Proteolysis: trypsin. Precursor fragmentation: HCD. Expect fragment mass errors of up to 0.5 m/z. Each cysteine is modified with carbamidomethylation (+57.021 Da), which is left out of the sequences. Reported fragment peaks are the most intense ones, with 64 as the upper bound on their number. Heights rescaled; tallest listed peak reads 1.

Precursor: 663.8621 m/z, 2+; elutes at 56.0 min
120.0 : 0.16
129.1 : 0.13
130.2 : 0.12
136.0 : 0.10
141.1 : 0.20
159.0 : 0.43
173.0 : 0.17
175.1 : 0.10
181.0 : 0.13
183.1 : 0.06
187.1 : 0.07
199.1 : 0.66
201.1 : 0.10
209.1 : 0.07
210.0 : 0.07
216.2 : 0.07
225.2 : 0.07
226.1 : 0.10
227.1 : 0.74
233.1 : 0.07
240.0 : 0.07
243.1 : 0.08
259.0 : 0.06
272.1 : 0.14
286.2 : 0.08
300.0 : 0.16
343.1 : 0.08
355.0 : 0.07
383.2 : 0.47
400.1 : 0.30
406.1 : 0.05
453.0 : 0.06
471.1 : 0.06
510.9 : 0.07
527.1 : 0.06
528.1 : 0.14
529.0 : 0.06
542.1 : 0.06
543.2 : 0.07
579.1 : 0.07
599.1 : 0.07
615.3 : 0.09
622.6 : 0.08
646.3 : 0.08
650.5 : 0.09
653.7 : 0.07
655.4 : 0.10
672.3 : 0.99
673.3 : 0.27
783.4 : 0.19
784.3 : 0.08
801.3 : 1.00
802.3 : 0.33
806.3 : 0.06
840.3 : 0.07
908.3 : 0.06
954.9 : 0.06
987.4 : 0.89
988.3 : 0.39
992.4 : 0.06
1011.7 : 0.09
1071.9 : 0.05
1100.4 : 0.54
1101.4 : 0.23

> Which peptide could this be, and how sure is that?
LLLWEGSGAPQR - 99%

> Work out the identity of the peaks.
y1 +R 175.1, y3 +PQ 400.1, y4 +A 471.1, y5 +G 528.1, y6 +S 615.3, y7 +G 672.3, y8 +E 801.3, y9 +W 987.4, y10 +L 1100.4, b2 +LL 227.1, y2-NH3 286.2, y8-H2O 783.4, b2-H2O 209.1, a2 199.1, immonium W 159.0, y5+i 529.0, y7+i 673.3, y8-H2O+i 784.3, y8+i 802.3, y9+i 988.3, y10+i 1101.4

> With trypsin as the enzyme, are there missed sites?
No, none.